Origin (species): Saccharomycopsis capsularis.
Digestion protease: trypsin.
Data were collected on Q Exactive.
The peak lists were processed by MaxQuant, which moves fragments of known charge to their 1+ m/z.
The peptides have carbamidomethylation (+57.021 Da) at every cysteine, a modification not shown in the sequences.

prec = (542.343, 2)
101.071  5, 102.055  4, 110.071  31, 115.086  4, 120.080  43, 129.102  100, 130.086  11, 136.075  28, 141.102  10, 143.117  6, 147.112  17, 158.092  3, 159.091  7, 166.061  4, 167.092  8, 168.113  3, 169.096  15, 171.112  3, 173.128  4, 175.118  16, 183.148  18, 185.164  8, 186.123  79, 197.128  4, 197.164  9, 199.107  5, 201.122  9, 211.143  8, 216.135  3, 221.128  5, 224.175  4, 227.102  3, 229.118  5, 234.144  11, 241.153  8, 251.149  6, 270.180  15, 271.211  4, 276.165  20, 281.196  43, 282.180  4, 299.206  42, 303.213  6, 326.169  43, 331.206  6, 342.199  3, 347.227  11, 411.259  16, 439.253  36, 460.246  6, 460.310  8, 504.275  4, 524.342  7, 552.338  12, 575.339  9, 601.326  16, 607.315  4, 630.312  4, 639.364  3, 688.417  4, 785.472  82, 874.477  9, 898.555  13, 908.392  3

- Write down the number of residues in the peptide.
  It has 10 residues.

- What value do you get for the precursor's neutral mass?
  Neutral mass: 1082.671 Da; formula: (m/z − 1.00728) × 2.

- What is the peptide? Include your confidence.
  GKLPVEIISK
Estimated confidence: 99%

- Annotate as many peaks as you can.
  102.055 -> E immonium, 129.102 -> y1-18, 130.086 -> y1-17, 147.112 -> y1, 168.113 -> b2-18, 169.096 -> b2-17, 186.123 -> b2, 216.135 -> y2-18, 234.144 -> y2, 271.211 -> a3, 281.196 -> b3-18, 282.180 -> b3-17, 299.206 -> b3, 326.169 -> PVE internal, 342.199 -> VEI internal, 347.227 -> y3, 439.253 -> LPVE internal, 460.310 -> y4, 552.338 -> PVEII internal, 639.364 -> PVEIIS internal, 688.417 -> y6, 785.472 -> y7, 898.555 -> y8

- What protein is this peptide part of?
  Oxysterol-binding protein related protein (DASC09_052910, A0AAV5QTU9, Saccharomycopsis crataegensis), residues 231 to 240.

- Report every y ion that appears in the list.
  y1, y2, y3, y4, y6, y7 and y8.